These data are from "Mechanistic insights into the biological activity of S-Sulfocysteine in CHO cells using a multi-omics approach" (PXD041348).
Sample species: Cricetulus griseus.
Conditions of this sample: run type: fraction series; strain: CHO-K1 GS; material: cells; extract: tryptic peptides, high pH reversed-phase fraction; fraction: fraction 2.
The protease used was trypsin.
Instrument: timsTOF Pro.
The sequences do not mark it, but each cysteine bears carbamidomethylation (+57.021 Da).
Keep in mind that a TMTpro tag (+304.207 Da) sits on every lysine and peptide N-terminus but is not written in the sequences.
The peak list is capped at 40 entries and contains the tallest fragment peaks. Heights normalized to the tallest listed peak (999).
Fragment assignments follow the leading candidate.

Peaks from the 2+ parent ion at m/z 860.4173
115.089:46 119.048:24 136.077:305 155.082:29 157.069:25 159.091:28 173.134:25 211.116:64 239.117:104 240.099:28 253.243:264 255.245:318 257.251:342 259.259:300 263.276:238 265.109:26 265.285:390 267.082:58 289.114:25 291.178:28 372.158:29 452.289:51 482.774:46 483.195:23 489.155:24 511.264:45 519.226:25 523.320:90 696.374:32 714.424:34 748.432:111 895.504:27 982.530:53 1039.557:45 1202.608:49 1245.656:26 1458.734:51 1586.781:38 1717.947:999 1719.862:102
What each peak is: b1 (452.289), b2 (523.320), b4 (748.432), b5 (895.504), b6 (982.530), b7 (1039.557), b8 (1202.608), b10 (1458.734), b11 (1586.781), y3-H2O (372.158), immonium Y (136.077)
Putative IDs:
* FAPQFSGYQQQD 95%
Modified residues: only the fixed ones
Monoisotopic mass: 1718.8225 Da
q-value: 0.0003
Peptide ends: one end was not made by the enzyme
Order not fixed by the main ion series: P3-Q4